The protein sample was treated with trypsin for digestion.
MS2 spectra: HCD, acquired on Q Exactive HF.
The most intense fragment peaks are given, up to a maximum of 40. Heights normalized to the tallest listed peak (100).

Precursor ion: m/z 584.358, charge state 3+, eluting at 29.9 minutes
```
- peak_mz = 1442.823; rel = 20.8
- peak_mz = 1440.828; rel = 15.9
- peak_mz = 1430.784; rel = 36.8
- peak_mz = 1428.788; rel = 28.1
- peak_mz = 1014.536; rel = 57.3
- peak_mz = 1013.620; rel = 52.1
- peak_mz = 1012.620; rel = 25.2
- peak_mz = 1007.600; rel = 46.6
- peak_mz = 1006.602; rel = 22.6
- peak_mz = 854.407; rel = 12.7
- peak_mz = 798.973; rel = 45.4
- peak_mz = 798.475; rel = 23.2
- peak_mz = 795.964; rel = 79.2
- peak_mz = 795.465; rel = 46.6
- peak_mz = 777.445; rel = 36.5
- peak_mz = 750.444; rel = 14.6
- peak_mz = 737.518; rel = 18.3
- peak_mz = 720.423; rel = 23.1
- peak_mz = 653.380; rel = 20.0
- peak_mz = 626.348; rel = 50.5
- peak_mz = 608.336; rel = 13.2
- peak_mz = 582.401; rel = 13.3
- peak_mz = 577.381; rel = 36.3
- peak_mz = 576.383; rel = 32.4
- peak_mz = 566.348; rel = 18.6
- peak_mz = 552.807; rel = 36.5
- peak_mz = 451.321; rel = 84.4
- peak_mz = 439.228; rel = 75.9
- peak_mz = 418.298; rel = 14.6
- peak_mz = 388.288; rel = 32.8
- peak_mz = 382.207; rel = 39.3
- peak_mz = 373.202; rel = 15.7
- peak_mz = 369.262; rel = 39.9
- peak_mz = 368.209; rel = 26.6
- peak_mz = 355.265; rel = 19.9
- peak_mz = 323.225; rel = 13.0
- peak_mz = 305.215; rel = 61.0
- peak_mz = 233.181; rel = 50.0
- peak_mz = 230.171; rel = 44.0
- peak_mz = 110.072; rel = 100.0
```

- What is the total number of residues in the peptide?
  7 amino acid residues.

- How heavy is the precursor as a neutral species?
  It comes to 1750.052 Da, via (m/z − 1.00728) × 3.

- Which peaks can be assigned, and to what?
  451.321 is y1+ +K(+304.21) | 566.348 is y2+ +D | 653.380 is y3+ +S | 1014.536 is y6+ +PTY | 737.518 is b1+ +(+304.21)-K(+304.21) | 369.262 is b1++ | 305.215 is intact tag

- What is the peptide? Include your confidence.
  (+304.21)-K(+304.21)PTYSDK(+304.21) (0.95)

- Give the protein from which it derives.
  CWF19-like protein 2 (CWF19L2, Q2TBE0), residues 289 to 295.

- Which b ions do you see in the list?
  b1.

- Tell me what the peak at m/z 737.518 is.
  The m/z 737.518 peak is b1+, meaning the first residue (K), charge 1+.